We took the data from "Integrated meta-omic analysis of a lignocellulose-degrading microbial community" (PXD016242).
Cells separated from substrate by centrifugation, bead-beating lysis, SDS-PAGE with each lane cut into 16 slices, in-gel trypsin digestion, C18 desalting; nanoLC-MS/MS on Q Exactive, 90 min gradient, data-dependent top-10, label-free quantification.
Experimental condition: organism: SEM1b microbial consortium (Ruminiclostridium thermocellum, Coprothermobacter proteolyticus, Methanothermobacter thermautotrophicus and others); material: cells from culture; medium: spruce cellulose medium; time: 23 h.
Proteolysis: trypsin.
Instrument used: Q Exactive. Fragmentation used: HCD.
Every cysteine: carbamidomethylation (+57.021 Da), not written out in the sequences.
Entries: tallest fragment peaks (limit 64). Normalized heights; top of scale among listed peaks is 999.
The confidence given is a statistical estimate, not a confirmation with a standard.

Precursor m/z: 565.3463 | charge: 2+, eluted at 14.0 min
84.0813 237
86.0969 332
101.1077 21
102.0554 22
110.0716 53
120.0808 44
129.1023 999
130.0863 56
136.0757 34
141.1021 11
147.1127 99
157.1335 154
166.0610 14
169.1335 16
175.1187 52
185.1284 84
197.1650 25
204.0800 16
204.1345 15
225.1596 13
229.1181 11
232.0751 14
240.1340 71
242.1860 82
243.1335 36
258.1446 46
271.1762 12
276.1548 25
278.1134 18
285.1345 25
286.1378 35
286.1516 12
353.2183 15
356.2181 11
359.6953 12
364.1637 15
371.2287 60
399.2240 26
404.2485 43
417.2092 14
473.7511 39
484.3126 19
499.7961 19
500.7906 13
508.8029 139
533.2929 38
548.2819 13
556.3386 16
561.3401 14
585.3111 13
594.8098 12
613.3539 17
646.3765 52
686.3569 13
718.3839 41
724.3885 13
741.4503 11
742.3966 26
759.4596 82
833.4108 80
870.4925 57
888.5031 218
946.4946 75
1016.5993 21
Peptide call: IKELLEKEK
Estimated probability: 0.99
Also possible: -
Monoisotopic mass: 1128.6754 Da | Mass error: +2.3 ppm | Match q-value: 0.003 | Residues whose order the peaks leave open: none
Matched peaks:
  84.0813 Imm-K-NH3
  86.0969 Imm-L/I
  101.1077 Imm-K
  102.0554 Imm-E
  129.1023 y1-H2O
  130.0863 y1-NH3
  147.1127 y1
  225.1596 b2-NH3
  242.1860 b2
  258.1446 y2-H2O
  276.1548 y2
  353.2183 b3-H2O
  356.2181 int ELL
  371.2287 b3
  404.2485 y3
  484.3126 b4
  499.7961 y8-H2O^2
  508.8029 y8^2
  533.2929 y4
  556.3386 precursor-H2O^2
  646.3765 y5
  741.4503 y6-H2O
  759.4596 y6
  870.4925 y7-H2O
  888.5031 y7
  1016.5993 y8